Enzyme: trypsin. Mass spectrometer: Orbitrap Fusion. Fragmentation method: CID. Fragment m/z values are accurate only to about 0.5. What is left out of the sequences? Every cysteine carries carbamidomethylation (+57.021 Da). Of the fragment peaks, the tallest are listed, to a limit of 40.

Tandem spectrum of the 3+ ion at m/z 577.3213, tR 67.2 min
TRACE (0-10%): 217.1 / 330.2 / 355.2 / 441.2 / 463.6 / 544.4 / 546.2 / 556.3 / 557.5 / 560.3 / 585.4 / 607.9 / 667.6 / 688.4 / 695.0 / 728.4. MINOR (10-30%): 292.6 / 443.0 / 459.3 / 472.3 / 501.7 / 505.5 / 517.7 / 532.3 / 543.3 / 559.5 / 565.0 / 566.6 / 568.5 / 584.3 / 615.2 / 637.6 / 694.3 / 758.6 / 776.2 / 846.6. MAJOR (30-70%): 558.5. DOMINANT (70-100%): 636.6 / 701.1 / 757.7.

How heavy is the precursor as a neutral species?
1728.942 Da = 3 × (m/z − 1.00728).

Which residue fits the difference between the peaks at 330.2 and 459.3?
The gap amounts to 129.1; the matching residue is glutamate (E) at residue mass 129.0.

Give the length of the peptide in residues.
It contains 15 residues.

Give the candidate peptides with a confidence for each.
TDLEGVLRFDPALQR - 99%

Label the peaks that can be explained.
584.3 y_5, 846.6 y_7, 501.7 y_8++, 558.5 y_9++, 607.9 y_10++, 636.6 y_11++, 701.1 y_12++, 757.7 y_13++, 505.5 y_13+++, 217.1 b_2, 330.2 b_3, 459.3 b_4, 615.2 b_6, 728.4 b_7, 443.0 b_8++, 441.2 b_4-H2O, 565.0 b_10-H2O++, 585.4 y_5 M+1

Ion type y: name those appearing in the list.
y5, y7, y8, y9, y10, y11, y12 and y13.

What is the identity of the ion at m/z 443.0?
m/z 443.0 = b_8++; the first 8 residues (TDLEGVLR), charge 2+.